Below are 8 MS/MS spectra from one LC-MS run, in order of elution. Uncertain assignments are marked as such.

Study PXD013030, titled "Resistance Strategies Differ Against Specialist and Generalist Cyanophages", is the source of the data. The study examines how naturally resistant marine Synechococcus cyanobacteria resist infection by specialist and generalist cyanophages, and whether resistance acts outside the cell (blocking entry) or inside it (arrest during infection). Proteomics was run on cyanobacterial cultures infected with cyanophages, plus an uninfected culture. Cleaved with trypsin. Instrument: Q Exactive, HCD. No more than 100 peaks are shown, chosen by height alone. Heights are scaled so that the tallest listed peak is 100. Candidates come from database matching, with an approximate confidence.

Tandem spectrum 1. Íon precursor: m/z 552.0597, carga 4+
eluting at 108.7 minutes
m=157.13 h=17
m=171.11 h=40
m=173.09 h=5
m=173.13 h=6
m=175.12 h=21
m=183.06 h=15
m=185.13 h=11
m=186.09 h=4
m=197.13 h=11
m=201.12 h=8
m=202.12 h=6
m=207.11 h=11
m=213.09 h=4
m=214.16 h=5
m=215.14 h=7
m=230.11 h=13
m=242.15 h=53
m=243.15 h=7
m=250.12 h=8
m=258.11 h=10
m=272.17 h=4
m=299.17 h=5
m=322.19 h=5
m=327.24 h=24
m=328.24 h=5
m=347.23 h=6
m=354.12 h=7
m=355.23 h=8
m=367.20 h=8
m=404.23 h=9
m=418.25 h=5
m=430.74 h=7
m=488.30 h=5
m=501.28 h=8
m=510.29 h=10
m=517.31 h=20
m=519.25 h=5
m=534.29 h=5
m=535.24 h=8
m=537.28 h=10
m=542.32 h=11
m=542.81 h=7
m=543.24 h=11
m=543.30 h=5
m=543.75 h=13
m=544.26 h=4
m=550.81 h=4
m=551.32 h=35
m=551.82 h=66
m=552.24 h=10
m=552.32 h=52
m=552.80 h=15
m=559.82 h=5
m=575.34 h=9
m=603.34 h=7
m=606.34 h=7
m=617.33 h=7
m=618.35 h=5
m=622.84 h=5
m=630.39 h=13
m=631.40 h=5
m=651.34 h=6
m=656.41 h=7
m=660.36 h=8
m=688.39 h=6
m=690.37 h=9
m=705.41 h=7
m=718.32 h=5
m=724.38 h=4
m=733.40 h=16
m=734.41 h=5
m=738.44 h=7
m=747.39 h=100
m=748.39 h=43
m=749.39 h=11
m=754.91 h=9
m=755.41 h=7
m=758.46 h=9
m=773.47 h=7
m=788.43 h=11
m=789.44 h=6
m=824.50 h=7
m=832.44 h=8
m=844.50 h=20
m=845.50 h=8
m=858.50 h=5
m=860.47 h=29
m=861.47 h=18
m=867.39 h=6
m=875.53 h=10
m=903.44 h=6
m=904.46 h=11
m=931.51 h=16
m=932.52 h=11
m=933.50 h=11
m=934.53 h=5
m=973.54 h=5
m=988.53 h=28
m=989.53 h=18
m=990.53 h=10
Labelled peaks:
y_1 175.12
y_3 404.23
y_4 517.31
y_5 630.39
y_6 758.46
y_14(2+) 734.41
b_6 738.44
b_7(2+) 418.25
b_9(2+) 510.29
b_10(2+) 559.82
b_11(2+) 603.34
b_13(2+) 660.36
b_14(2+) 724.38
b_15(2+) 788.43
b_9-18(2+) 501.28
b_12-18(2+) 622.84
y_5 isotope 631.40
Match: K(cam)LRPGEPPSVSGGQQLLQTR (confidence 0.45); else KLRPGE(cam)PPSVSGGQQLLQTR (confidence 0.15); else (cam)-KLRPGEPPSVSGGQQLLQTR (confidence 0.15)
Same sequence; the site is what is uncertain.
Neutral mass: 2204.210 Da

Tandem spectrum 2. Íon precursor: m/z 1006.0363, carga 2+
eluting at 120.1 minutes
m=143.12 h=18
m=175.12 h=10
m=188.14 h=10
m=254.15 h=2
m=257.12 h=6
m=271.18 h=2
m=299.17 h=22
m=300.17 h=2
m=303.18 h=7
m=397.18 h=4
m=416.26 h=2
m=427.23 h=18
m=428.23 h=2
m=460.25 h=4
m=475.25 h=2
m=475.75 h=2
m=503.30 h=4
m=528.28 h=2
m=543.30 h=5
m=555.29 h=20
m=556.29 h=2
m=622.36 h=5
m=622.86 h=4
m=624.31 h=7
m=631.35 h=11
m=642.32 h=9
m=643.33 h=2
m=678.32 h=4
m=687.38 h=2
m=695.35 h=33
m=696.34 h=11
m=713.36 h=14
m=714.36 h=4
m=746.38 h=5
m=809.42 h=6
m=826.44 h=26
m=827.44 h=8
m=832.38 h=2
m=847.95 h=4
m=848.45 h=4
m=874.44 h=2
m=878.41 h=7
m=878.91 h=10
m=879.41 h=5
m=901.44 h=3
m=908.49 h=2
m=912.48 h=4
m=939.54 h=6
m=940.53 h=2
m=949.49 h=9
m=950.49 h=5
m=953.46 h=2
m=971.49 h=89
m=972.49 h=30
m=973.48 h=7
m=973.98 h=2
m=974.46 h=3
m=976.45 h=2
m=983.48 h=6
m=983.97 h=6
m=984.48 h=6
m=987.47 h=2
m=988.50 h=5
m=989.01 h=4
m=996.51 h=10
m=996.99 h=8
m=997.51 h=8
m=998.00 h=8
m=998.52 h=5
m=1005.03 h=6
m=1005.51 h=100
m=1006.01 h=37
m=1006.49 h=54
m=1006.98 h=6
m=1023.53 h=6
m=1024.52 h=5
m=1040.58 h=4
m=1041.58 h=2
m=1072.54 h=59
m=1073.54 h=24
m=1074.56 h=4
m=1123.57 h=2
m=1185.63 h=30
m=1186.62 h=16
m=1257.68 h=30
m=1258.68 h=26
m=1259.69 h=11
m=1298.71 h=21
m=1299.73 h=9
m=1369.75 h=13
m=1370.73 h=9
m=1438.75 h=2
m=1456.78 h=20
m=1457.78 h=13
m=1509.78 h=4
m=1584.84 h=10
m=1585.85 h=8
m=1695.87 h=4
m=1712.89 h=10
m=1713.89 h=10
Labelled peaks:
y_1 175.12
y_2 303.18
y_3 416.26
y_4 503.30
y_5 631.35
y_6 746.38
y_7 874.44
y_8 971.49
y_9 1072.54
y_10 1185.63
y_11 1298.71
y_12 1369.75
y_13 1456.78
y_14 1584.84
y_15 1712.89
b_2 299.17
b_3 427.23
b_4 555.29
b_5 642.32
b_6 713.36
b_7 826.44
b_8 939.54
b_9 1040.58
y_15-17 1695.87
y_15-18(2+) 847.95
b_5-18 624.31
b_6-18 695.35
b_7-17 809.42
a_1 143.12
a_2 271.18
QQ internal 257.12
b_2 isotope 300.17
b_3 isotope 428.23
b_4 isotope 556.29
b_5 isotope 643.33
b_6-18 isotope 696.34
b_6 isotope 714.36
b_7 isotope 827.44
y_15-18(2+) isotope 848.45
b_8 isotope 940.53
y_8 isotope 972.49
b_9 isotope 1041.58
y_9 isotope 1073.54
y_10 isotope 1186.62
y_13 isotope 1457.78
y_14 isotope 1585.85
y_15 isotope 1713.89
Match: (cam)-LQQQSALLTPQDQSIQR (confidence 0.70)
Neutral mass: 2010.058 Da

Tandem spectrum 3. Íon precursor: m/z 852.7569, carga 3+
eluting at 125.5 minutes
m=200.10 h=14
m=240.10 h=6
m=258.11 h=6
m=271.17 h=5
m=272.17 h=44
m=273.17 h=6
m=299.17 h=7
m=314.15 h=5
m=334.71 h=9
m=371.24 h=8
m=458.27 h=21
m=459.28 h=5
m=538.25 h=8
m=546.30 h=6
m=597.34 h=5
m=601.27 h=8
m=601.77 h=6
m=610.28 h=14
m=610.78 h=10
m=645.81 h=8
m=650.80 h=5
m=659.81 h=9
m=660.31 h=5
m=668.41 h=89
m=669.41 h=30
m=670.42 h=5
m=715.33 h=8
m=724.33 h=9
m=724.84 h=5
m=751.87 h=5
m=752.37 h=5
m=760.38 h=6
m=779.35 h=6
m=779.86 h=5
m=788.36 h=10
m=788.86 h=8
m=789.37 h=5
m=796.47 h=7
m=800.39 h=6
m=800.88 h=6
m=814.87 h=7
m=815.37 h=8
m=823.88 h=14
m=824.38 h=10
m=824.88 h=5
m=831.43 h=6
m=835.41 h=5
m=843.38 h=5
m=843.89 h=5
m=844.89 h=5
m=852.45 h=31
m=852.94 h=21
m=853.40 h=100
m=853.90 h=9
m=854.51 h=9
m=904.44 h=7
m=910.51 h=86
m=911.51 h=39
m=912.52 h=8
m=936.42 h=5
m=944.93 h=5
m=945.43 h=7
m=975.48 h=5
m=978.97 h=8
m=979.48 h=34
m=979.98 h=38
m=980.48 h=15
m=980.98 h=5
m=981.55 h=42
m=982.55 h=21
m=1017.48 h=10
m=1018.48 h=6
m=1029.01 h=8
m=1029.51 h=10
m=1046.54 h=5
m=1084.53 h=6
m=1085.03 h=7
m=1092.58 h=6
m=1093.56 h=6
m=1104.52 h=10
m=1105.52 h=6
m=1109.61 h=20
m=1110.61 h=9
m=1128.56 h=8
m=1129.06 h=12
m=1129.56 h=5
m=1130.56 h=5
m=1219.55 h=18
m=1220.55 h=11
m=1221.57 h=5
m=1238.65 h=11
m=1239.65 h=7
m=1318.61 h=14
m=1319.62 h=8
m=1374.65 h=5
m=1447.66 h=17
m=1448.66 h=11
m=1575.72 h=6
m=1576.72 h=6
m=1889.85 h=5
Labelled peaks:
y_2 272.17
y_15 1575.72
y_15(2+) 788.36
y_19(2+) 979.48
y_20(2+) 1029.01
y_22(2+) 1128.56
b_3 200.10
b_4 299.17
b_7 597.34
b_14 1318.61
b_14(2+) 659.81
y_21-17(2+) 1084.53
a_4 271.17
y_2 isotope 273.17
b_14(2+) isotope 660.31
y_15(2+) isotope 788.86
y_15(2+) 2nd isotope 789.37
y_19(2+) isotope 979.98
y_19(2+) 2nd isotope 980.48
y_19(2+) 3rd isotope 980.98
y_20(2+) isotope 1029.51
y_21-17(2+) isotope 1085.03
y_22(2+) isotope 1129.06
y_22(2+) 2nd isotope 1129.56
b_14 isotope 1319.62
y_15 isotope 1576.72
Match: AGAVAQVPGQ(deam)VHDSSASGSTVFVEPR picked at isotope +2 (confidence 0.55)
Neutral mass: 2555.249 Da (M+2 peak)

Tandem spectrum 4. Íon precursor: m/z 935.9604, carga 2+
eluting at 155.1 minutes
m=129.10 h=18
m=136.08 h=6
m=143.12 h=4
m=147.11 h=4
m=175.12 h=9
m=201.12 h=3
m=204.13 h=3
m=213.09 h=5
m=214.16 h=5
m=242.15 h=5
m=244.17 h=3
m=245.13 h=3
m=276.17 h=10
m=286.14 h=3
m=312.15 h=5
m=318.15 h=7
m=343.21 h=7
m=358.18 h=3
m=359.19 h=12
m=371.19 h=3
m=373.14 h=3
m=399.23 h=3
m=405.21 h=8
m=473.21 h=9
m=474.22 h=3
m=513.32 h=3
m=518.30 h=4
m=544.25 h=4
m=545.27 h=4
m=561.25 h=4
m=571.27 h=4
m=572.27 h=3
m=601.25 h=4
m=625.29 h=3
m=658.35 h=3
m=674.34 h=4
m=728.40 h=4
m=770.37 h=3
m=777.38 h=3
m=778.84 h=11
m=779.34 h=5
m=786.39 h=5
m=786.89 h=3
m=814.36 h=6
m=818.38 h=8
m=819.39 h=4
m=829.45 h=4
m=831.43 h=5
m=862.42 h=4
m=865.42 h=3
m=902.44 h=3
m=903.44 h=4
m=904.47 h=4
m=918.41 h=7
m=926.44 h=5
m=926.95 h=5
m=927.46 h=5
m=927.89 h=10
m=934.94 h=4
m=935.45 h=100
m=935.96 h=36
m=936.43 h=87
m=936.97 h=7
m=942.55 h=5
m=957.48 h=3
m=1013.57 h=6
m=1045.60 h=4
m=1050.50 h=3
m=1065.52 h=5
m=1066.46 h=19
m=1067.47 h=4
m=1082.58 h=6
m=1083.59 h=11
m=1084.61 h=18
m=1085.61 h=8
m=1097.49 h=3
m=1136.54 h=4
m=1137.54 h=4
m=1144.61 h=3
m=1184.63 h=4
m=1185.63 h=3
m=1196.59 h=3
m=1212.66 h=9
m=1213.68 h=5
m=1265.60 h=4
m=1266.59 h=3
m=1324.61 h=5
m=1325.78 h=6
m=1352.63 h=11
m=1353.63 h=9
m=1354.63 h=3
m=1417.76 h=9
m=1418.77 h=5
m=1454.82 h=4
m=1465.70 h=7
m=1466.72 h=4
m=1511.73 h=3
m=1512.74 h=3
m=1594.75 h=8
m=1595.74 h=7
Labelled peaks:
y_1 147.11
y_3 359.19
y_4 474.22
y_5 561.25
y_6 674.34
y_8 902.44
y_9 1065.52
y_10 1136.54
y_11 1265.60
y_12 1352.63
y_13 1465.70
y_14 1594.75
b_2 276.17
b_3 405.21
b_4 518.30
b_10 1196.59
b_13 1511.73
b_15(2+) 862.42
y_1-18 129.10
parent-18(2+) 926.44
Imm-Y 136.08
y_8 isotope 903.44
parent-18(2+) isotope 926.95
y_10 isotope 1137.54
y_12 isotope 1353.63
y_12 2nd isotope 1354.63
y_13 isotope 1466.72
b_13 isotope 1512.74
y_14 isotope 1595.74
Match: FKEISEAYEVLSDPDK picked at isotope +1 (confidence 0.99)
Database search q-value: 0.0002
Neutral mass: 1869.906 Da (M+1 peak)

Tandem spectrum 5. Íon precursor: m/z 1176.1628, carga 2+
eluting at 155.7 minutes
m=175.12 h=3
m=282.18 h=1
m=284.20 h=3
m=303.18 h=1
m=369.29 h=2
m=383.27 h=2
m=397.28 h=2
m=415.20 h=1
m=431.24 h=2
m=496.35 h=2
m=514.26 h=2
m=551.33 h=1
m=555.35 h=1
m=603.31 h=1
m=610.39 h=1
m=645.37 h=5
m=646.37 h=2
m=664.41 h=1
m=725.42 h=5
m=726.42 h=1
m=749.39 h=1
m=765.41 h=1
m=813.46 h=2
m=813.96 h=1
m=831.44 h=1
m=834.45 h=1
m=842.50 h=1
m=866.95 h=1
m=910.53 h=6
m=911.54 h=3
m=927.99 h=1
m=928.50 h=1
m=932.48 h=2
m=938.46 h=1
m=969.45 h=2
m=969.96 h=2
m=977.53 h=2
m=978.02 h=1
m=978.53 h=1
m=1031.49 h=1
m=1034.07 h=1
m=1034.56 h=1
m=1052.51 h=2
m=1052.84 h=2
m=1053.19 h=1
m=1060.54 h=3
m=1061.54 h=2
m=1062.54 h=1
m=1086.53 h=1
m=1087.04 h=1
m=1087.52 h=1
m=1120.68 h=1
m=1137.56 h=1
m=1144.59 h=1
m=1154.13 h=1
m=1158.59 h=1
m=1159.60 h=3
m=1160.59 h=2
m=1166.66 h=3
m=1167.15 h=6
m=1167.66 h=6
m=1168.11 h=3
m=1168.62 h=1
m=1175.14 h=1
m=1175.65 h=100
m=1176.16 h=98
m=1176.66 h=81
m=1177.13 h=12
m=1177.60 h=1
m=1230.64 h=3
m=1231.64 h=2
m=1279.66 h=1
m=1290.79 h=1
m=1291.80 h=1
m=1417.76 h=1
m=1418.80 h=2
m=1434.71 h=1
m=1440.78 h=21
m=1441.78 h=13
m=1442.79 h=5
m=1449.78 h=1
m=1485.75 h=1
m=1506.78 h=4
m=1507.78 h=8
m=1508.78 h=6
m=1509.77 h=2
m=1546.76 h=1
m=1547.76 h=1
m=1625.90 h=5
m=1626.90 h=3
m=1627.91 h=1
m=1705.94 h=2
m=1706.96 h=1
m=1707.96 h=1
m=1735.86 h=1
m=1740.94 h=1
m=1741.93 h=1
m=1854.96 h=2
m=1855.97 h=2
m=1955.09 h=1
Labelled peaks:
y_1 175.12
y_2 303.18
y_3 431.24
y_5 645.37
y_7 831.44
y_8 932.48
y_9 1060.54
y_10 1159.60
y_11 1230.64
y_13 1440.78
y_15 1625.90
y_15(2+) 813.46
y_16 1740.94
y_17 1854.96
y_17(2+) 927.99
y_18(2+) 977.53
y_19(2+) 1034.07
b_3 284.20
b_4 397.28
b_5 496.35
b_6 610.39
b_7 725.42
b_9 910.53
b_11 1120.68
b_13 1290.79
b_17 1705.94
b_8-17 765.41
a_4 369.29
parent-18(2+) 1166.66
parent-17(2+) 1167.15
parent(2+) 1175.65
PLA internal 282.18
GLIV internal 383.27
NDGK internal 415.20
y_5 isotope 646.37
b_7 isotope 726.42
y_15(2+) isotope 813.96
b_9 isotope 911.54
y_17(2+) isotope 928.50
y_19(2+) isotope 1034.56
y_9 isotope 1061.54
y_9 2nd isotope 1062.54
y_10 isotope 1160.59
parent-17(2+) isotope 1167.66
parent(2+) isotope 1176.16
parent(2+) 2nd isotope 1176.66
y_11 isotope 1231.64
b_13 isotope 1291.80
y_13 isotope 1441.78
y_13 2nd isotope 1442.79
y_15 isotope 1626.90
y_15 2nd isotope 1627.91
b_17 isotope 1706.96
b_17 2nd isotope 1707.96
y_16 isotope 1741.93
y_17 isotope 1855.97
Match: IGLIVNDGKPLAVQTADTIQQR picked at isotope +1 (confidence 0.99)
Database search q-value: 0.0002
Neutral mass: 2350.311 Da (M+1 peak)

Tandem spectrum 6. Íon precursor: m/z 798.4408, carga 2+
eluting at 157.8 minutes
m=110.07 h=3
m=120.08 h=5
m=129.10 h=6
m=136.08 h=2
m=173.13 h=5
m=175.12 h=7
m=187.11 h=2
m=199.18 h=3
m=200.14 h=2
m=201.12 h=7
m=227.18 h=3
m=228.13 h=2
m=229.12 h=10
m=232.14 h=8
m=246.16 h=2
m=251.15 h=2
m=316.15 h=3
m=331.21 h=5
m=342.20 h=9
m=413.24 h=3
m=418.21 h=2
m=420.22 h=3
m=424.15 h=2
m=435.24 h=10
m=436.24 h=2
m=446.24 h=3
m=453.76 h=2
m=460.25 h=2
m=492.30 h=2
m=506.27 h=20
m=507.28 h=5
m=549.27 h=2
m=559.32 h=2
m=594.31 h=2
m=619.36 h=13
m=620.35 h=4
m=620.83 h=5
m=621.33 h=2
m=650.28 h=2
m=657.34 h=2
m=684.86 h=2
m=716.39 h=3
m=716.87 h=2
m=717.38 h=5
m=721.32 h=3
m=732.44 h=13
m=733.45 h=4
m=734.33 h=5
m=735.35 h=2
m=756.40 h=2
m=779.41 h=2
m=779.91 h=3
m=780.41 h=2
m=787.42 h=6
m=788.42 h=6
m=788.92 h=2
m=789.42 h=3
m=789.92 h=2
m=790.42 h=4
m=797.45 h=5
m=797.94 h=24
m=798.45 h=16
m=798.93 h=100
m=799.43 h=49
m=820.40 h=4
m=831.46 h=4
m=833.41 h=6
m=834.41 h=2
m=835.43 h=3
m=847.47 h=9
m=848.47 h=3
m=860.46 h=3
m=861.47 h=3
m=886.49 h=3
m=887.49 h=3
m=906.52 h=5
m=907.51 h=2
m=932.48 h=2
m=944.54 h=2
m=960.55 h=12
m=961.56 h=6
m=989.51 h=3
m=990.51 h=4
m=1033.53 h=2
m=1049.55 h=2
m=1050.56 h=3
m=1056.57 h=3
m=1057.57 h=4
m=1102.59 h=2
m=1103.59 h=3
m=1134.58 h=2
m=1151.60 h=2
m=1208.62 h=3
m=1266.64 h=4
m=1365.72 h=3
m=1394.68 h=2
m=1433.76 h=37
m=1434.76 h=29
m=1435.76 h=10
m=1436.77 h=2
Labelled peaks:
y_1 175.12
y_2 246.16
y_4 446.24
y_5 559.32
y_8 860.46
y_9 989.51
y_10 1102.59
b_2 227.18
b_5 492.30
a_2 199.18
parent(2+) 797.45
Imm-H 110.07
Imm-F 120.08
y_8 isotope 861.47
y_9 isotope 990.51
y_10 isotope 1103.59
Match: LLGAHLEGPFLAEAR picked at isotope +2 (confidence 0.85)
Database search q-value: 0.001
Neutral mass: 1594.867 Da (M+2 peak)

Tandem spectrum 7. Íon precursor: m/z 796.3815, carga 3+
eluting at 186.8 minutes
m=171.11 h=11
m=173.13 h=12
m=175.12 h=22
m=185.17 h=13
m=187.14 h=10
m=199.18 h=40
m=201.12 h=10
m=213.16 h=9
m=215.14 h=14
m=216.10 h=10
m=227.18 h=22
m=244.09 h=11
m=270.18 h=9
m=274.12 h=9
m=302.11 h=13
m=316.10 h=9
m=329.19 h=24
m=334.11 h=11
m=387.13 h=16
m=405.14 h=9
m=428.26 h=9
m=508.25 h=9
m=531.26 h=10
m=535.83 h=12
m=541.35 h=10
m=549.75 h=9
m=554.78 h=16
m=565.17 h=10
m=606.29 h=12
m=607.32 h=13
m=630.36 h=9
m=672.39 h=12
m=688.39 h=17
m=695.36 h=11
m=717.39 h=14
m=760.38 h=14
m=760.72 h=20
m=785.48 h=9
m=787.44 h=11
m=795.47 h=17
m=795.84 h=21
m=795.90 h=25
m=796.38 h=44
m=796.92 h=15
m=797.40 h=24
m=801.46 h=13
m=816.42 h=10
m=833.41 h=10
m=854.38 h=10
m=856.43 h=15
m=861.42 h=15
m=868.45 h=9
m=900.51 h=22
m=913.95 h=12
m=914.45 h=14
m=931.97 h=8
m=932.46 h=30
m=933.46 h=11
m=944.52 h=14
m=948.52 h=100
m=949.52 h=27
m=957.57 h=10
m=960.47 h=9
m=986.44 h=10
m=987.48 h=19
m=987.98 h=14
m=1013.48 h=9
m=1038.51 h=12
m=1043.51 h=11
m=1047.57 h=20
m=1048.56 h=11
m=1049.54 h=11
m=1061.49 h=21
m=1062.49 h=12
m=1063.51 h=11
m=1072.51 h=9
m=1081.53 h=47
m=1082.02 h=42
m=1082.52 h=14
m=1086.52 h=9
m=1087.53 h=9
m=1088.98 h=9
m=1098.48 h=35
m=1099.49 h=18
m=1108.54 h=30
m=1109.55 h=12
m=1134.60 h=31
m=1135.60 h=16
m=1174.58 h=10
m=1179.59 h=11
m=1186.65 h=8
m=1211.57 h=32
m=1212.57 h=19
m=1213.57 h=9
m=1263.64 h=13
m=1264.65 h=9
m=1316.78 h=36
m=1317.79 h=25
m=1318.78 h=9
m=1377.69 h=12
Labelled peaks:
y_7 861.42
y_8 932.46
y_9 1061.49
y_9(2+) 531.26
y_10 1174.58
b_2 302.11
b_9 1098.48
b_9(2+) 549.75
b_10 1211.57
b_10(2+) 606.29
b_17-17(2+) 986.44
a_2 274.12
y_9 isotope 1062.49
b_9 isotope 1099.49
b_10 isotope 1212.57
b_10 2nd isotope 1213.57
Match: DWIGRPDEEIIEATM(ox)SELHK picked at isotope +2 (confidence 0.75)
Neutral mass: 2386.123 Da (M+2 peak)

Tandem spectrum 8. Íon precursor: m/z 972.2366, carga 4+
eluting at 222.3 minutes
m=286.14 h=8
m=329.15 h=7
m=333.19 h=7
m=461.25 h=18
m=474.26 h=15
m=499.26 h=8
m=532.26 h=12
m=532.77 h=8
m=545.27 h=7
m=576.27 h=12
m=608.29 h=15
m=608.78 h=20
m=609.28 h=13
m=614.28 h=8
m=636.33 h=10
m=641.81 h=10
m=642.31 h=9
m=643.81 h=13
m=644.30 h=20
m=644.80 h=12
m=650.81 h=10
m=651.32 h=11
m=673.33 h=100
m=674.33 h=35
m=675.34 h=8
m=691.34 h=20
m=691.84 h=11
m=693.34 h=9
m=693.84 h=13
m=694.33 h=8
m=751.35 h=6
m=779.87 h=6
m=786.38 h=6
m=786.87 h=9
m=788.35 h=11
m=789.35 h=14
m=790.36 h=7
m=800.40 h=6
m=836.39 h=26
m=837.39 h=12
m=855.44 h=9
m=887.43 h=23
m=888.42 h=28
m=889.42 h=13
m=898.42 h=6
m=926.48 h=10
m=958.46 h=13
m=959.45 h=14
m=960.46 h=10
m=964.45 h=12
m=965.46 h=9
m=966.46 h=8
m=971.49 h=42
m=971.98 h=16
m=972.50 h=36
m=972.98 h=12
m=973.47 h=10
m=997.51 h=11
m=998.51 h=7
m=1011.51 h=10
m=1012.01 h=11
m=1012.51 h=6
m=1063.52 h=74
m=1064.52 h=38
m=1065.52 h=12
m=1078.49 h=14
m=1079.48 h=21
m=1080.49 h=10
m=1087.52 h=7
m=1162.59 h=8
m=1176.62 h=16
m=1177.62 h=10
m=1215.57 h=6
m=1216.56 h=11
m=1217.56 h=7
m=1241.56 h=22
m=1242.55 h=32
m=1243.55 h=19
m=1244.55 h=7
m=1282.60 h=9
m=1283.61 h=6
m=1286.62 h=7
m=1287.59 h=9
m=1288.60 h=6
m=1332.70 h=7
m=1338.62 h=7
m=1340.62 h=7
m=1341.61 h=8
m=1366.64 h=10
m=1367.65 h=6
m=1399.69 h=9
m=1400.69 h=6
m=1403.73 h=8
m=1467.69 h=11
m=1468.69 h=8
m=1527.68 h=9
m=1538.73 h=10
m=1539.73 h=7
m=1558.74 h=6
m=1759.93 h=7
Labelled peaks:
y_6 636.33
y_10 1063.52
y_10(2+) 532.26
y_11 1162.59
y_13 1366.64
y_14 1467.69
y_15 1538.73
b_8 855.44
b_9 926.48
b_10 997.51
b_10(2+) 499.26
b_13(2+) 650.81
b_14 1399.69
b_16(2+) 800.40
b_18(2+) 887.43
b_13-18 1282.60
b_13-18(2+) 641.81
b_14-18(2+) 691.34
y_10(2+) isotope 532.77
b_13-18(2+) isotope 642.31
b_14-18(2+) isotope 691.84
b_10 isotope 998.51
y_10 isotope 1064.52
y_10 2nd isotope 1065.52
b_13-18 isotope 1283.61
y_13 isotope 1367.65
b_14 isotope 1400.69
y_14 isotope 1468.69
y_15 isotope 1539.73
Match: HLSLAEGFAASDTVLSSSSLVSSVATGM(ox)VPSGWSATTTR picked at isotope +2 (confidence 0.99)
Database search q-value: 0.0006
Neutral mass: 3884.917 Da (M+2 peak)